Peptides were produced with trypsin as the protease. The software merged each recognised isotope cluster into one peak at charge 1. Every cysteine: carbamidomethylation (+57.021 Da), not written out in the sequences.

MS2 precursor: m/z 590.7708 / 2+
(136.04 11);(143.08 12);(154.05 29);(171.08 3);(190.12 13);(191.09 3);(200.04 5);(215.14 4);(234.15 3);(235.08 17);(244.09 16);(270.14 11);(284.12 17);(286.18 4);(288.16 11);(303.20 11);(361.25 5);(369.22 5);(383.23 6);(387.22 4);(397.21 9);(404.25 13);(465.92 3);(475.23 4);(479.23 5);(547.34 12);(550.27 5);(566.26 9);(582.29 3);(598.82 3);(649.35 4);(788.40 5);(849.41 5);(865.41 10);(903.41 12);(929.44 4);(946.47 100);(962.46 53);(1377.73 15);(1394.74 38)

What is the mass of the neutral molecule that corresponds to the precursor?
First m/z − 1.00728, then × 2: 1179.527 Da.

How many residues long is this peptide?
A total of 11 residues.

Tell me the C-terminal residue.
Lysine (K)

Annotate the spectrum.
y_2 +SK (234.15), y_4 +NM (479.23), y_5 +A (550.27), y_8 +GEI (849.41), y_9 +P (946.47), b_2 +SM(ox) (235.08), y_9-NH3 (929.44), b_2-CH4SO (171.08), int. PGE (284.12), int. PGEI (397.21), int. PGEIAN (582.29)

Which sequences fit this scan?
SM(ox)PGEIANMSK (confidence 0.99)

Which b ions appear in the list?
b2.